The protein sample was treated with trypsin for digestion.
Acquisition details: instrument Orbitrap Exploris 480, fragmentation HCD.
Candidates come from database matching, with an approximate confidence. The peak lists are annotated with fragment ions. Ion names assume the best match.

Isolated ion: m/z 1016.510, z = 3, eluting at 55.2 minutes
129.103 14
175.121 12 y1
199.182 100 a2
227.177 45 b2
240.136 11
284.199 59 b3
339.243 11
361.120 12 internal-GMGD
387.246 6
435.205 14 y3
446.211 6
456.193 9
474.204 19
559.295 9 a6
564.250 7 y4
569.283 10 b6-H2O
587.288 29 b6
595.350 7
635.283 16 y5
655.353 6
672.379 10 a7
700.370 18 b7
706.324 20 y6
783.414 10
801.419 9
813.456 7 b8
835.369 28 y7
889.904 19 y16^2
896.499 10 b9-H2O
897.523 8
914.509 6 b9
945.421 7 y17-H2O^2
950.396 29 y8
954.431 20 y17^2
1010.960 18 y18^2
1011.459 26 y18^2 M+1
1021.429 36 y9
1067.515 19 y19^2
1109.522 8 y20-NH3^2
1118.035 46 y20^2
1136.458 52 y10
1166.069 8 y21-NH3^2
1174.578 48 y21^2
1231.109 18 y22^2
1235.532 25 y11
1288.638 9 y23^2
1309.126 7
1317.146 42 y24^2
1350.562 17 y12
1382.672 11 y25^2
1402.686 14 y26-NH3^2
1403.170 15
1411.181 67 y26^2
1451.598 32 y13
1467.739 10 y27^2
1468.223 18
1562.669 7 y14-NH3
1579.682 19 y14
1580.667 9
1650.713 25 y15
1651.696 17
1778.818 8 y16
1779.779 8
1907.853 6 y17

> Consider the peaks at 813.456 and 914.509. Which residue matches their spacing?
Between the peaks lies a gap of 101.053, matching threonine (T), for which the residue mass is 101.048.

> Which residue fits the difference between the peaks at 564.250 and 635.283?
They sit 71.033 apart, and that matches alanine (A) (residue mass 71.037).

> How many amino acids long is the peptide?
The peptide is 28 residues long.

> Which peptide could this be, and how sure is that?
ILGMGDILTLIEKAQTDVDADEAAEMER, 0.99

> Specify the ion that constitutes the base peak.
Peak at m/z 199.182, assigned a2: the first 2 residues (IL), charge 1+, minus CO.